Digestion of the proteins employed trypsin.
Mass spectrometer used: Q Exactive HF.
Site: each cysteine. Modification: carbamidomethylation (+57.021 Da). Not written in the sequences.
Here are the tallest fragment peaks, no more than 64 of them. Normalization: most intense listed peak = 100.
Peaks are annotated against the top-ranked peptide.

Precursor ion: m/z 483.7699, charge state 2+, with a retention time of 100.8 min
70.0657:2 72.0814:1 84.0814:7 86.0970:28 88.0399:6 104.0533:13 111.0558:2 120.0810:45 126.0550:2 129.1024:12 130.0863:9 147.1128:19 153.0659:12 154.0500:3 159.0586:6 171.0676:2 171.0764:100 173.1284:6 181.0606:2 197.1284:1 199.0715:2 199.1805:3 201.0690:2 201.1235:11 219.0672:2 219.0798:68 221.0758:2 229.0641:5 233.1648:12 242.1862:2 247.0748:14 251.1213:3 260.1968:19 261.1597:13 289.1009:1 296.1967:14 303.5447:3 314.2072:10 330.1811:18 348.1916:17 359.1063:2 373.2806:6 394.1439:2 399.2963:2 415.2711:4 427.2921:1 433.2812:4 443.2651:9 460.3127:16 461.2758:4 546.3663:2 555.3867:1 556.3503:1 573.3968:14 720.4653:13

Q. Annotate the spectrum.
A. 147.1128 (y1); 260.1968 (y2); 373.2806 (y3); 460.3127 (y4); 573.3968 (y5); 720.4653 (y6); 247.0748 (b2); 394.1439 (b3); 129.1024 (y1-H2O); 130.0863 (y1-NH3); 242.1862 (y2-H2O); 555.3867 (y5-H2O); 229.0641 (b2-H2O); 88.0399 (a1); 219.0798 (a2); 173.1284 (internal LS-CO); 201.1235 (internal LS); 233.1648 (internal FL-CO); 261.1597 (internal FL); 296.1967 (internal LSL-H2O); 314.2072 (internal LSL); 330.1811 (internal FLS-H2O); 348.1916 (internal FLS); 427.2921 (internal LSLI); 461.2758 (internal FLSL); 84.0814 (imm. K-NH3); 86.0970 (imm. L/I); 104.0533 (imm. M); 120.0810 (imm. F)

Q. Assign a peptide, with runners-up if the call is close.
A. DMFLSLIK (secure, 99%)

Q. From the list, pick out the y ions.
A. y1, y2, y3, y4, y5 and y6.